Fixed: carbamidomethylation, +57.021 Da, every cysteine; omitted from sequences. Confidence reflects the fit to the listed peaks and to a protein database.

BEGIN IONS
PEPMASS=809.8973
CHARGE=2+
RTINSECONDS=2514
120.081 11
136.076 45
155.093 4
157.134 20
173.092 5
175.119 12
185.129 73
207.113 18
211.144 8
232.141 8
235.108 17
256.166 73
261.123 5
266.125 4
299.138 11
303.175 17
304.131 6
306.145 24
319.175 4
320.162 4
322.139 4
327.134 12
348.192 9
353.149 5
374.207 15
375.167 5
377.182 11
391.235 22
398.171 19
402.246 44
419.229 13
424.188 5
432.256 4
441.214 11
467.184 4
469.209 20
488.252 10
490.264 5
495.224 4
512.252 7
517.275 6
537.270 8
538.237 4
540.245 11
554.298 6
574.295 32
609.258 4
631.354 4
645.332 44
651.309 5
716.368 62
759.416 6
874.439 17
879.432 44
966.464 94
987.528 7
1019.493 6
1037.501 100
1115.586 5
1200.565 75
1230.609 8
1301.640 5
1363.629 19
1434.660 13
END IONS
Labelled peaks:
175.119,y1
232.141,y2
303.175,y3
402.246,y4
517.275,y5
574.295,y6
645.332,y7
716.368,y8
879.432,y9
966.464,y10
1037.501,y11
1200.565,y12
1363.629,y13
1434.660,y14
185.129,b2
256.166,b3
419.229,b4
1019.493,y11-H2O
157.134,a2
391.235,a4
207.113,internal-AY-CO
235.108,internal-AY
299.138,internal-YY-CO
304.131,internal-YAS-H2O
306.145,internal-AAY
322.139,internal-YAS
327.134,internal-YY
398.171,internal-AYY
469.209,internal-AAYY
136.076,Imm-Y
Ranked matches:
1. IAAYYASYAAGDVAGR, 0.99
Molecular formula: C73H107N19O23
Monoisotopic mass: 1617.7787 Da
Backbone bonds with an ion: 14 of 15
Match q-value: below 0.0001
Taxon: Frankia alni
Neutral mass: 1617.780 Da

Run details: The biological source of the sample is Frankia alni ACN14a. The sample: strain: ACN14a. The proteins underwent trypsin digestion. Acquisition was done on Q Exactive.